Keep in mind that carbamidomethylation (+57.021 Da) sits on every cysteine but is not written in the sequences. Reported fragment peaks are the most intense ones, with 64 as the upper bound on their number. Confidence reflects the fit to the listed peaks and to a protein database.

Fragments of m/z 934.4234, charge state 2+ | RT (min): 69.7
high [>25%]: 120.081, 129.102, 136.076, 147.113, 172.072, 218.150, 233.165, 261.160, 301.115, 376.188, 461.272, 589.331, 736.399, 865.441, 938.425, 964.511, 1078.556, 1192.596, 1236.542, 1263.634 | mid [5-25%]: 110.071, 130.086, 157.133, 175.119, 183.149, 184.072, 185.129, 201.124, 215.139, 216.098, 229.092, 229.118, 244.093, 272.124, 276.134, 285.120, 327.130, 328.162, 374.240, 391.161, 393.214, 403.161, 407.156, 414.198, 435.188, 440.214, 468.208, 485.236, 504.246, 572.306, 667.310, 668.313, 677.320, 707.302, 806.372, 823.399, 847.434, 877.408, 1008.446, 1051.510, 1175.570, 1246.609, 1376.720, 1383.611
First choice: NGELAFPMMAVNDAEMK (99%)
Mods: none
Chemical formula: C79H126N20O26S3
Monoisotopic mass: 1866.8314 Da
Precursor error: +0.4 ppm
Explained intensity: 28%
Bonds covered: 10 of 16
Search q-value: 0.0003
Precursor neutral mass: 1866.832 Da
Stretches of unproven order: N1-G2, P7-M8, N12-M16
Labelled peaks: y1 at 147.113; y6 at 707.302; y7 at 806.372; y8 at 877.408; y9 at 1008.446; y11 at 1236.542; y12 at 1383.611; b2 at 172.072; b3 at 301.115; b4 at 414.198; b5 at 485.236; y1-H2O at 129.102; y1-NH3 at 130.086; b5-NH3 at 468.208; F immonium at 120.081
Looks chimeric with: IFDQYGVDITNSALANNVEFQSGVAK, charge 3, m/z 934.13; its peaks: y2 at 218.150; b2 at 261.160; y4 at 374.240; b3 at 376.188; y5 at 461.272; b4 at 504.246; y6 at 589.331; b5 at 667.310; y7 at 736.399; b7 at 823.399; y8 at 865.441; b8 at 938.425; y9 at 964.511; b9 at 1051.510; y10 at 1078.556; y11 at 1192.596; y12 at 1263.634; y13 at 1376.720

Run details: Cleavage enzyme: trypsin. Instrument used: Orbitrap Exploris 480. Fragmentation used: HCD.